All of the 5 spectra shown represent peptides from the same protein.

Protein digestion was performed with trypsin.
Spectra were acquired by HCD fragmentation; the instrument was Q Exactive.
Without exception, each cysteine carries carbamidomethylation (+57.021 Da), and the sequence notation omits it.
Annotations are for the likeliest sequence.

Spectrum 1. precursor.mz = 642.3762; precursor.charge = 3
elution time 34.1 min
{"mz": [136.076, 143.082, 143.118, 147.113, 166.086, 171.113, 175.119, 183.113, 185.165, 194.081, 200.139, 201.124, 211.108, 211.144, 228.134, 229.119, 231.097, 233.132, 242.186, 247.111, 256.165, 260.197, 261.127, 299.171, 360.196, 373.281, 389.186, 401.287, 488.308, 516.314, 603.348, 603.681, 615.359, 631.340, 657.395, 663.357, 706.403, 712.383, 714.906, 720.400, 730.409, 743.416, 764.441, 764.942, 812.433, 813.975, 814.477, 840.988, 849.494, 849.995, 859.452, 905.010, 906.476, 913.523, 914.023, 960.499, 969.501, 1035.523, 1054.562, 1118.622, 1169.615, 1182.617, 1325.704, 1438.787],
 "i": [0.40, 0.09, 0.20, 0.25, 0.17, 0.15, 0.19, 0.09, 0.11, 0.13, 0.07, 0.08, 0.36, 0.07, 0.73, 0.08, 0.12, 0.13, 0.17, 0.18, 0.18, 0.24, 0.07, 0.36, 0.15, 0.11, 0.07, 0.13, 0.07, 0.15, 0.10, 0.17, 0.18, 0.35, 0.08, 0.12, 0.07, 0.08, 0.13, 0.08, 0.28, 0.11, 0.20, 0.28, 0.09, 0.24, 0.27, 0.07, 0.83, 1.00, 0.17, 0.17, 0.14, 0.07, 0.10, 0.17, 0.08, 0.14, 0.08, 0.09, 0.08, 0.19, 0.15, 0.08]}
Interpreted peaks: {"y1": 147.11, "y2": 260.20, "y3": 373.28, "y4": 488.31, "y11++": 657.40, "y12++": 714.91, "y13++": 764.44, "y14++": 813.98, "y15++": 849.49, "y16++": 913.52, "b2": 228.13, "b3": 299.17, "y2-H2O": 242.19, "y15-NH3++": 840.99, "y16-NH3++": 905.01, "b2-NH3": 211.11, "a2": 200.14, "y13++ isotope": 764.94, "y14++ isotope": 814.48, "y15++ isotope": 850.00, "y16++ isotope": 914.02}
Best hit: VQAVVDELRGEKIDIIK (high)

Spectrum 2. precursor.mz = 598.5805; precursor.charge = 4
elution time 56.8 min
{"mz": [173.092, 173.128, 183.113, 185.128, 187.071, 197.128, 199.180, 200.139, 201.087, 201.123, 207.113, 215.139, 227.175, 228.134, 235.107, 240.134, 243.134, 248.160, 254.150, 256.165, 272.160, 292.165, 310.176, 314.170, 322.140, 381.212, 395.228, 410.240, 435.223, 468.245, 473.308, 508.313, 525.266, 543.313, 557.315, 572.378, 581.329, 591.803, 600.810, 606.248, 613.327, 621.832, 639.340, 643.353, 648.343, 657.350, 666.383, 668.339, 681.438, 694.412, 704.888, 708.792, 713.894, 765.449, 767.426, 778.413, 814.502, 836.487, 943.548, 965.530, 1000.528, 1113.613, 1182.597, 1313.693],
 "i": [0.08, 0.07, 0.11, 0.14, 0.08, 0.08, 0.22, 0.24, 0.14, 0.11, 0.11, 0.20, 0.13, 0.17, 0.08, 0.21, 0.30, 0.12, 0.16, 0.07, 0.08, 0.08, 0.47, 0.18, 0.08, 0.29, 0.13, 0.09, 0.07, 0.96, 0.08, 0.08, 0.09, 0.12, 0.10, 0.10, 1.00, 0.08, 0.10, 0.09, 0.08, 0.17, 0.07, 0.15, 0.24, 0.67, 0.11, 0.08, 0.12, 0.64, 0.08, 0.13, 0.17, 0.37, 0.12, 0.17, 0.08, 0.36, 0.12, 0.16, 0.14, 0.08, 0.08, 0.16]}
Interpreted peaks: {"y2": 310.18, "y3": 381.21, "y4": 468.25, "y5": 581.33, "y6": 694.41, "y7": 765.45, "y8": 836.49, "y9": 965.53, "b9": 1000.53, "b10": 1113.61, "b10++": 557.32, "b11++": 621.83, "b12": 1313.69, "b12++": 657.35, "b13++": 713.89, "b14++": 778.41, "y2-H2O": 292.17, "b2-H2O": 240.13, "b4-H2O": 410.24, "b5-H2O": 525.27, "b8-H2O++": 435.22, "b12-H2O++": 648.34, "b13-H2O++": 704.89, "int(EA-CO)": 173.09, "int(IS-CO)": 173.13, "int(IS-H2O)": 183.11, "int(AI)": 185.13, "int(TL-H2O)": 197.13, "int(LI-CO)": 199.18, "int(EA)": 201.09, "int(IS)": 201.12, "int(AY-CO)": 207.11, "int(TL)": 215.14, "int(LI)": 227.18, "int(AY)": 235.11, "int(IE)": 243.13, "int(ISA-H2O)": 254.15, "int(AAL)": 256.17, "int(ISA)": 272.16, "int(IEA)": 314.17, "int(SAY)": 322.14}
Best hit: EKGIDKDTLIEAIEAALISAYK (high)

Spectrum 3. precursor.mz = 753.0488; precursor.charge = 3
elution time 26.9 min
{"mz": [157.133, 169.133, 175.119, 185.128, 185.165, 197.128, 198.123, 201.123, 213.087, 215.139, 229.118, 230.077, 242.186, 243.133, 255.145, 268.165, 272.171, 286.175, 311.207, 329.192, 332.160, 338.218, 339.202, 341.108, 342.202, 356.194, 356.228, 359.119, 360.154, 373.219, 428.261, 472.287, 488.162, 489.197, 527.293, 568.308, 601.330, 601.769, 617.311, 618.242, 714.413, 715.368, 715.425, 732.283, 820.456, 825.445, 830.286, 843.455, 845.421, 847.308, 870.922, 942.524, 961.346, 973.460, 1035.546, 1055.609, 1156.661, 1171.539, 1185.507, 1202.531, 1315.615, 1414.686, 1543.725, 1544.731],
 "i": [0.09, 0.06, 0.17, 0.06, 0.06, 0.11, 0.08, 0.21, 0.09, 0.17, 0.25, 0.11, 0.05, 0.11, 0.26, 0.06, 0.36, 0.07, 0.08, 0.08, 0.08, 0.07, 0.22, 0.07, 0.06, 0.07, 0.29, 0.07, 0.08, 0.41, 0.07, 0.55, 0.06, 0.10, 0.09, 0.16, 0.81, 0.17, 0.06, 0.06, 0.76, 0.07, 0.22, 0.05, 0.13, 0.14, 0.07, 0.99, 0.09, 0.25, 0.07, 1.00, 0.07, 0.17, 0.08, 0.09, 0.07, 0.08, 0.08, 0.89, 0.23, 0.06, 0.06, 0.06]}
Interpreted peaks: {"y1": 175.12, "y2": 272.17, "y3": 373.22, "y4": 472.29, "y5": 601.33, "y6": 714.41, "y7": 843.46, "y8": 942.52, "y9": 1055.61, "y14++": 845.42, "b2": 242.19, "b3": 356.23, "b5": 568.31, "b8": 973.46, "b10": 1202.53, "b10++": 601.77, "b11": 1315.62, "b12": 1414.69, "b13": 1543.73, "y2-NH3": 255.15, "y3-NH3": 356.19, "y7-H2O": 825.45, "b3-H2O": 338.22, "b3-NH3": 339.20, "b10-NH3": 1185.51, "int(VT)": 201.12, "int(PD)": 213.09, "int(EI-CO)": 215.14, "int(DI)": 229.12, "int(ND)": 230.08, "int(EI)": 243.13, "int(END-H2O)": 341.11, "int(IVE)": 342.20, "int(END)": 359.12, "int(PDF)": 360.15, "int(EEND)": 488.16, "int(PDFE)": 489.20, "int(PDFEE)": 618.24, "int(PDFEEN)": 732.28, "b13 isotope": 1544.73}
Best hit: KINPDFEENDIVEIEVTPR (high)

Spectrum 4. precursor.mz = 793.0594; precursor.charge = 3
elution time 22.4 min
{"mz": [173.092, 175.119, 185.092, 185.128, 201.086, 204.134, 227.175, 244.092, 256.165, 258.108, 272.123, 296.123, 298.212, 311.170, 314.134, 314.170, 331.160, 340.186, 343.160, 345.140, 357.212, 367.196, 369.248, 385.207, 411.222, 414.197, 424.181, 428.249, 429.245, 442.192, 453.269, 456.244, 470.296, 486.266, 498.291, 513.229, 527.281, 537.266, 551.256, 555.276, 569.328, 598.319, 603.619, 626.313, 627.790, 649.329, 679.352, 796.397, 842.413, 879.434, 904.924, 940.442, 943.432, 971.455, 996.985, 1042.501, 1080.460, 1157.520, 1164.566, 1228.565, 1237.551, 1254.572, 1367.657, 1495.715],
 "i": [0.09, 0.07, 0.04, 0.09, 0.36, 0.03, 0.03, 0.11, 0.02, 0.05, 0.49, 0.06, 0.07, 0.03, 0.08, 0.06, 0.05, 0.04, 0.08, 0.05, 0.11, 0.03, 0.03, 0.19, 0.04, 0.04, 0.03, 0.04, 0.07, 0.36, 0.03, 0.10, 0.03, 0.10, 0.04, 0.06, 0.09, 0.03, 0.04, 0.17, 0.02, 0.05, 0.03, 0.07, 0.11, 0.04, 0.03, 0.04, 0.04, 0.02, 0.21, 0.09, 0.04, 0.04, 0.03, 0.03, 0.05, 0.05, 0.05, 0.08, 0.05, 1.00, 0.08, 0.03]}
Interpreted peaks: {"y1": 175.12, "y4": 551.26, "y5": 679.35, "y6": 842.41, "y7": 971.46, "y9": 1157.52, "y10": 1254.57, "y10++": 627.79, "y11": 1367.66, "y12": 1495.72, "y15++": 904.92, "y16++": 940.44, "y17++": 996.99, "b2": 201.09, "b3": 272.12, "b4": 385.21, "b5": 498.29, "b6": 569.33, "y10-NH3": 1237.55, "b4-H2O": 367.20, "a2": 173.09, "a4": 357.21, "a5": 470.30, "int(PS)": 185.09, "int(AI)": 185.13, "int(IL)": 227.18, "int(EQ)": 258.11, "int(PSE-H2O)": 296.12, "int(AIL)": 298.21, "int(PSE)": 314.13, "int(EAI)": 314.17, "int(SEQ)": 345.14, "int(AILA)": 369.25, "int(PSEQ)": 442.19, "int(PSEQI)": 555.28}
Best hit: AEAILAPSEQIPGEEYKFNDR (high)
Probable second peptide in the scan: GDAIGEVM(+15.99)FYGPGAGK [z=2] - y2 204.13, b3 244.09, b5 414.20, y5 429.25, y6 486.27, y7 649.33, y8 796.40, y9 943.43, y10 1042.50, y12 1228.57

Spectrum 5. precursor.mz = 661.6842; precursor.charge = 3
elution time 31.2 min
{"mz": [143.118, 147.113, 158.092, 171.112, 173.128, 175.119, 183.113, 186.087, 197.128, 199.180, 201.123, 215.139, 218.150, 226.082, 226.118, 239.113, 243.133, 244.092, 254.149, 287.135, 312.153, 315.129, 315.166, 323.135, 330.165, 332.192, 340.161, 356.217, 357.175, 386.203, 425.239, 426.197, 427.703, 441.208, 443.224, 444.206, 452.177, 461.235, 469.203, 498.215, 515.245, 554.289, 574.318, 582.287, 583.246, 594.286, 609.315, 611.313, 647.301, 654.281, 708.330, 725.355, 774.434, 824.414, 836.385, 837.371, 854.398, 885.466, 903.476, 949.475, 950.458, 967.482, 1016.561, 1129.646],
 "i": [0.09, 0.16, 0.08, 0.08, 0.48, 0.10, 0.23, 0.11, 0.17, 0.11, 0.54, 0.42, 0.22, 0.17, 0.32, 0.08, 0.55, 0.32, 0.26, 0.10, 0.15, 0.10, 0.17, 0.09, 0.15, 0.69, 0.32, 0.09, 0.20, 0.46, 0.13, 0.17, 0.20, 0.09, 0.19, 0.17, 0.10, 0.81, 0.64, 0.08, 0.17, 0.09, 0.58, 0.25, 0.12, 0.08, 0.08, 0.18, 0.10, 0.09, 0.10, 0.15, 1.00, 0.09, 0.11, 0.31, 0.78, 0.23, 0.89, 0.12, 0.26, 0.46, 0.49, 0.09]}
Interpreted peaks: {"y1": 147.11, "y2": 218.15, "y3": 332.19, "y4": 461.24, "y5": 574.32, "y7": 774.43, "y8": 903.48, "y9": 1016.56, "y10": 1129.65, "b2": 201.12, "b4": 386.20, "b6": 611.31, "b7": 725.36, "b8": 854.40, "b9": 967.48, "y3-NH3": 315.17, "y4-H2O": 443.22, "y4-NH3": 444.21, "y8-H2O": 885.47, "b2-H2O": 183.11, "b3-H2O": 254.15, "b6-NH3": 594.29, "b7-NH3": 708.33, "b8-H2O": 836.39, "b8-NH3": 837.37, "b9-H2O": 949.48, "b9-NH3": 950.46, "a2": 173.13, "int(AN-CO)": 158.09, "int(AN)": 186.09, "int(EL-CO)": 215.14, "int(NE-H2O)": 226.08, "int(PQ)": 226.12, "int(EL)": 243.13, "int(NE)": 244.09, "int(TAN)": 287.14, "int(EIS-H2O)": 312.15, "int(ENA)": 315.13, "int(EIS)": 330.17, "int(NPQ)": 340.16, "int(ELL)": 356.22, "int(NEL)": 357.18, "int(PQNE)": 469.20, "int(PQNEL)": 582.29}
Best hit: VTANPQNELLEISIENAK (high)

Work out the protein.
Transcription termination/antitermination protein NusA (nusA, A3DE47, Acetivibrio thermocellus).

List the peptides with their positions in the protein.
EKGIDKDTLIEAIEAALISAYK (15-36), VTANPQNELLEISIENAK (64-81), KINPDFEENDIVEIEVTPR (82-100), AEAILAPSEQIPGEEYKFNDR (157-177), VQAVVDELRGEKIDIIK (258-274).

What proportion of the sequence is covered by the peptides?
The coverage comes to 97 of 404 residues, or 24%.